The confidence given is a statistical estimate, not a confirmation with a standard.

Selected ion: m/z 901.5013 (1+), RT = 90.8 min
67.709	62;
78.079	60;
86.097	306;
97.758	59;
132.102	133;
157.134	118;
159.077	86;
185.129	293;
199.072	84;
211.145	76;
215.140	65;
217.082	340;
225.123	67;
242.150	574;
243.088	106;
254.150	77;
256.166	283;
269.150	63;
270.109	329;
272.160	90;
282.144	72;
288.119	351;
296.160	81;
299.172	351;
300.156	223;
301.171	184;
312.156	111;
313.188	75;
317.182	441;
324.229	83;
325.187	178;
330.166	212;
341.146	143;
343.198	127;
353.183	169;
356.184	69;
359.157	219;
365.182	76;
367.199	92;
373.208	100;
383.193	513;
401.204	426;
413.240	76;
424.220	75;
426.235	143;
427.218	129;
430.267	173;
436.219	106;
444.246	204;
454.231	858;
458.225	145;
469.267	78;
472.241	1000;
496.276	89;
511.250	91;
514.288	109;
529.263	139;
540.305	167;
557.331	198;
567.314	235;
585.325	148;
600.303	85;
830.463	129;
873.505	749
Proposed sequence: DTLAAIQGL (prob. 0.85)
Mods: none
Elemental formula: C39H68N10O14
Monoisotopic mass: 900.4916 Da
Matched intensity: 48%
Measured neutral mass: 900.494 Da
Residues the ladder does not order: D1-T2, Q7-G8
Fragment matches: y1 = 132.102 | y3 = 317.182 | y4 = 430.267 | b2 = 217.082 | b3 = 330.166 | b4 = 401.204 | b5 = 472.241 | b6 = 585.325 | y3-H2O = 299.172 | y4-NH3 = 413.240 | b4-H2O = 383.193 | b5-H2O = 454.231 | b6-H2O = 567.314 | a4 = 373.208 | a5 = 444.246 | a6 = 557.331 | int(LAA) = 256.166 | int(AIQ) = 313.188 | immonium L/I = 86.097

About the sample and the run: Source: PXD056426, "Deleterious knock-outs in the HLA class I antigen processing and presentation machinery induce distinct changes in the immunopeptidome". organism=Homo sapiens. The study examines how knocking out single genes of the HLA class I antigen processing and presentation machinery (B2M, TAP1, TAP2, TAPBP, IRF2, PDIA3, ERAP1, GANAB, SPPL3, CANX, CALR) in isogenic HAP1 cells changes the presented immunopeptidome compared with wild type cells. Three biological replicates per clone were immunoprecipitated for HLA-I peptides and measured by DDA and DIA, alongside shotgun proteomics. Sample details: strain: HAP1; material: cultured cells; extract: HLA class I immunopeptides (W6/32 immunoprecipitation). Digestion protocol: none (no protease). These are HCD spectra acquired on Q Exactive HF.